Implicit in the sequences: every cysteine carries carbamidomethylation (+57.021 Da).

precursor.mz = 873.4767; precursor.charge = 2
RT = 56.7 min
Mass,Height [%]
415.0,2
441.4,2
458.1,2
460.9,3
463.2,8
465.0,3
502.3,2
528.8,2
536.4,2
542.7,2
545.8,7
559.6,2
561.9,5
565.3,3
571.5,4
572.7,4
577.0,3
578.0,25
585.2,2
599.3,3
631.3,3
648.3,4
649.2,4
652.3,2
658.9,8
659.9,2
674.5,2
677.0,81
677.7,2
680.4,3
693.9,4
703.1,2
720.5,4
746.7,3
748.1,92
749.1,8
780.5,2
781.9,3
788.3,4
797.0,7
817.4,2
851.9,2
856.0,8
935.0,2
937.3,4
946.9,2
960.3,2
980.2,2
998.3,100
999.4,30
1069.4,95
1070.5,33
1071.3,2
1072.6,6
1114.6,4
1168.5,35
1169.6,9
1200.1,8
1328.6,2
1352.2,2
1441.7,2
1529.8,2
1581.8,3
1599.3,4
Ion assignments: [(788.3, "y7"), (998.3, "y9 +PI"), (1069.4, "y10 +A"), (1168.5, "y11 +V"), (465.0, "b4"), (578.0, "b5 +L"), (677.0, "b6 +V"), (748.1, "b7 +A"), (1071.3, "b10 +PIL"), (749.1, "b7 13C"), (999.4, "y9 13C"), (1070.5, "y10 13C"), (1169.6, "y11 13C")]
Candidate: DAYDLVAPILEQISAK
Confidence: 99%
Mods: none
Calculated mass: 1744.9247 Da
Precursor error: +8.1 ppm
Cleavages seen: 6 of 15
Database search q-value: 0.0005
Species: Trichococcus patagoniensis
Neutral mass: 1744.939 Da
Stretches of unproven order: D1-D4, P8-I9, E11-K16

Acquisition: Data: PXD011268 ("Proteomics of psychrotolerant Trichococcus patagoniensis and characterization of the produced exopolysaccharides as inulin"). The sample originates from Trichococcus patagoniensis. Sample details: strain: DSM 18806T; material: cells; treatment: growth at 30 °C; extract: French press lysate, in-gel tryptic digest; fraction: gel slice b. Proteolytic enzyme: trypsin. Instrument: LTQ Orbitrap (fragmentation by CID). Fragment m/z values are accurate only to about 0.5.